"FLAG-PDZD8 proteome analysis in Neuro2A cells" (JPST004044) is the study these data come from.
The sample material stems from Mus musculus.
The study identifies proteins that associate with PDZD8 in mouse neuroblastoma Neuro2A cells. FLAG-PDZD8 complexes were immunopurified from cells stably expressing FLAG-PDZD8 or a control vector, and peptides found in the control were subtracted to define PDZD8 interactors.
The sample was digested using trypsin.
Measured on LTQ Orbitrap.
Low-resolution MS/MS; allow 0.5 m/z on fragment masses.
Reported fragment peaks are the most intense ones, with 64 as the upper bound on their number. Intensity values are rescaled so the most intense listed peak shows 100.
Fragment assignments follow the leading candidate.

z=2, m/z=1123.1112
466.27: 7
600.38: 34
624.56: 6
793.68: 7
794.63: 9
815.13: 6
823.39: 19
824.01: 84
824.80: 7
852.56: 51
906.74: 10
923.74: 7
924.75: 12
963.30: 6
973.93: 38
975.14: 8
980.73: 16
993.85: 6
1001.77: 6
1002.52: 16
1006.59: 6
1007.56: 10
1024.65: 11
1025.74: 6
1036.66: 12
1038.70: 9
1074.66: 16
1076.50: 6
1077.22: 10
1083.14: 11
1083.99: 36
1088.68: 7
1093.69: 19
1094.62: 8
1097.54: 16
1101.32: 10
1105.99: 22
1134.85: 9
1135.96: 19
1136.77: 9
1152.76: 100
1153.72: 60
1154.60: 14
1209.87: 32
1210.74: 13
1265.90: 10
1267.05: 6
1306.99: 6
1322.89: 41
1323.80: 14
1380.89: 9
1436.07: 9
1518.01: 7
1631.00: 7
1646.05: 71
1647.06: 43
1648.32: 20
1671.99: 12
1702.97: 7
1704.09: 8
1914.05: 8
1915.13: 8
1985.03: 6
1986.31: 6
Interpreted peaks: 1152.76 y_10; 1265.90 y_11 +L; 1322.89 y_12 +G; 1436.07 y_13 +L; 1646.05 y_15 +PL; 973.93 y_18^2+ +GQD; 600.38 b_5; 923.74 b_8 +PLL; 980.73 b_9 +G; 1093.69 b_10 +L; 1671.99 b_15; 1914.05 b_17 +IE; 1985.03 b_18 +A; 624.56 y_11-H2O^2+; 1094.62 b_10 iso1; 1153.72 y_10 iso1; 1267.05 y_11 iso1; 1323.80 y_12 iso1; 1647.06 y_15 iso1; 1915.13 b_17 iso1
Rank 1: [+57.0215]-LEGQDPLLGLPPRVEIEANK
ID confidence: very low, 20%
Also possible: LE[+57.0215]GQDPLLGLPPRVEIEANK (very low, 15%)
The fragments leave the site open.
Neutral mass: 2244.208 Da